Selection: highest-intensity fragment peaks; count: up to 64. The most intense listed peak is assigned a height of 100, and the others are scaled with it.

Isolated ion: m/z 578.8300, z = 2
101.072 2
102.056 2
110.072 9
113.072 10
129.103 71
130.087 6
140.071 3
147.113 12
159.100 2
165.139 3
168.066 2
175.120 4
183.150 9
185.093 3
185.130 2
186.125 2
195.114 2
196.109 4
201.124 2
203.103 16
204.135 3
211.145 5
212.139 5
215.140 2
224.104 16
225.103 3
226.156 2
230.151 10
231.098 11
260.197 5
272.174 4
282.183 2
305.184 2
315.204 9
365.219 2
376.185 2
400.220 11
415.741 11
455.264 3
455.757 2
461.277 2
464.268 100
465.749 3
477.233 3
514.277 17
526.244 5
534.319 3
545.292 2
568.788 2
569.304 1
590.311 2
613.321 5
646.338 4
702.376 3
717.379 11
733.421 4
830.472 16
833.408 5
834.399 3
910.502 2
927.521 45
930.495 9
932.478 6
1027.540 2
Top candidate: TKPLATTQ[Deamidated]PAK
How sure: 99%
Elemental formula: C51H89N13O17; Precursor error: -3.9 ppm; Explained intensity: 69%; Taxon: Homo sapiens; Measured neutral mass: 1155.645 Da
What each peak is:
129.103 → y1-H2O
130.087 → y1-NH3
147.113 → y1
183.150 → internal PL-CO
185.093 → internal TT-H2O
185.130 → internal LA
201.124 → y2-NH3
203.103 → internal TT
211.145 → internal PL
212.139 → b2-H2O
226.156 → internal KP
230.151 → b2
231.098 → internal TQ[Deamidated]
282.183 → internal PLA
315.204 → y3
415.741 → y8++
455.264 → y9-H2O++
464.268 → y9++
545.292 → y5
613.321 → internal PLATTQ[Deamidated]
646.338 → y6
717.379 → y7
830.472 → y8
910.502 → y9-NH3
927.521 → y9

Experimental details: In terms of species, the sample is from Homo sapiens. Fragmentation was done with HCD.